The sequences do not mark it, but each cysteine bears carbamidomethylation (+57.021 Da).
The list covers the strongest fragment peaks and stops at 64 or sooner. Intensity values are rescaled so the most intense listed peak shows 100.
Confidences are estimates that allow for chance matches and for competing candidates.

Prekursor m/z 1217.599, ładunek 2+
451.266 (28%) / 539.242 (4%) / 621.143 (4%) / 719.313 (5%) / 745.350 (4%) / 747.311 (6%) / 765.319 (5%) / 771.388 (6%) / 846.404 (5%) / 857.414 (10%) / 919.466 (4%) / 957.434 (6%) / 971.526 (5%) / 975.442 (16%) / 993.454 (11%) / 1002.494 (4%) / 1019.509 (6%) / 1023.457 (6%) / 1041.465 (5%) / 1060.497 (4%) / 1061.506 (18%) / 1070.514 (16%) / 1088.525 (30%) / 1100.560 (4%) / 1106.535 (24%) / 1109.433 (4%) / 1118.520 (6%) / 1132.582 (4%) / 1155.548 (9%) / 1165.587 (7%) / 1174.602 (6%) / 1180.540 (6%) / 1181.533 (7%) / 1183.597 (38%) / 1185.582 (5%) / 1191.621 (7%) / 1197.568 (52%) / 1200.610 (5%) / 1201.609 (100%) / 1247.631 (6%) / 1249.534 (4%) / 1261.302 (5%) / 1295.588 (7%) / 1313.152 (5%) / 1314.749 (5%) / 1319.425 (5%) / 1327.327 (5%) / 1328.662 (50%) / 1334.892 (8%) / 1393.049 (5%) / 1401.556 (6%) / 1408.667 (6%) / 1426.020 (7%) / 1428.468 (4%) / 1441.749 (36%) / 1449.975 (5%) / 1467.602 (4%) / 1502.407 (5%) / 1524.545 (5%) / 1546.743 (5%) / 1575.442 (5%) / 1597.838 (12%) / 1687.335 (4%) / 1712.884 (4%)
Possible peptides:
  ETSLSGFDGVLIPGGFSFGDYLR (probable)
Mods: none | Theoretical neutral mass: 2433.1852 Da | Cleavages seen: 8 of 22 | Order not shown by the fragments: E1-L4, S5-D8, G9-V10, I12-P13, G15-F16, S17-D20, Y21-R23
Matched peaks: y3 at 451.266, y7 at 857.414, b10-H2O at 975.442, b10 at 993.454, y19++ at 1002.494, y9 at 1061.506, b11-H2O at 1088.525, b11 at 1106.535, y10 at 1118.520, y11-H2O at 1197.568, b12-H2O at 1201.609, y12 at 1328.662, y13 at 1441.749, y15 at 1597.838

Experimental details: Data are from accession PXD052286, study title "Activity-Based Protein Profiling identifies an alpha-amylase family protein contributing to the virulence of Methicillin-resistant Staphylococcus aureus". Organism: Staphylococcus aureus. Recorded for this sample: strain: USA300 JE2; material: cells; medium: tryptic soy agar with 100 mM MgCl2; time: 24 h growth; extract: streptavidin enrichment of probe-labelled proteins. Enzyme used for proteolysis: trypsin. Precursors were fragmented using CID; instrument: LTQ Orbitrap.